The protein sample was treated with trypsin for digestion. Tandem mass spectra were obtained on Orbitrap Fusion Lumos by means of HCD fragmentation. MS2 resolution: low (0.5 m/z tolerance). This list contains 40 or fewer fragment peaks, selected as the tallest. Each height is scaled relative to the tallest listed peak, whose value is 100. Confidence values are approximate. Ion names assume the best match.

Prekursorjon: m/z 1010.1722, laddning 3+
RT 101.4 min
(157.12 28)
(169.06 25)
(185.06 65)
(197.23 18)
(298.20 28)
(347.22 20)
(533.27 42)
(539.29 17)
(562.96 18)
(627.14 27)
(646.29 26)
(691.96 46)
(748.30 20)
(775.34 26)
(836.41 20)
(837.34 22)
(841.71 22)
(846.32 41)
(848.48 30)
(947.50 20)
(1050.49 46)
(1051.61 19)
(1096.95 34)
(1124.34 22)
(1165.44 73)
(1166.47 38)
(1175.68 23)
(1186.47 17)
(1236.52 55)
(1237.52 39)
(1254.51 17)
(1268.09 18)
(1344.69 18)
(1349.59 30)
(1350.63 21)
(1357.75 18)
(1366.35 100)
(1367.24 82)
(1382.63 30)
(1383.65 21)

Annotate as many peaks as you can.
157.12: a2, 185.06: b2, 298.20: b3, 347.22: y3, 533.27: y5, 646.29: y6, 775.34: y7, 836.41: b7, 846.32: y8, 947.50: y9, 1050.49: y10, 1051.61: y10 isotope, 1096.95: y20(2+), 1165.44: y11, 1166.47: y11 isotope, 1236.52: y12, 1237.52: y12 isotope, 1268.09: y22(2+) or b23-H2O(2+), 1349.59: y13, 1350.63: y13 isotope, 1366.35: y24(2+)

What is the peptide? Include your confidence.
LALPVWRPPDFEEELADCTAELGETVK
Certainty: 99%
Lower-ranked matches: none

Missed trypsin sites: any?
There are none.